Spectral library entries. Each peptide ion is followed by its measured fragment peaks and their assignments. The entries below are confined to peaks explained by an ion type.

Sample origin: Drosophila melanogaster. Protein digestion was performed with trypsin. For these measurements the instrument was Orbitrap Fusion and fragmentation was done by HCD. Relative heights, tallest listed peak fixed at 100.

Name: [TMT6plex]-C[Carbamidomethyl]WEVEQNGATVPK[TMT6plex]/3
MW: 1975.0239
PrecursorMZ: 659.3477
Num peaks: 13
172.071 6 NG internal
230.170 49 tag ion
237.168 9 y2^2
362.205 5 a1
376.275 26 y1
390.201 13 b1
473.328 100 y2
572.397 6 y3
576.279 9 b2
677.326 5 a3
705.322 40 b3
804.389 19 b4
933.429 17 b5
ID confidence: firm, 99%

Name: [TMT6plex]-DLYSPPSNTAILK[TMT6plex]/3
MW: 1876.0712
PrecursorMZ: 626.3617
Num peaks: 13
136.075 20 Y immonium
230.169 83 tag ion
345.197 8 b1
376.275 100 y1
396.188 4 PPSN internal
458.281 10 b2
489.359 20 y2
602.444 14 y3
621.343 10 b3
673.480 4 y4
680.382 4 a4
690.365 16 b4-H2O
708.376 25 b4
ID confidence: firm, 99%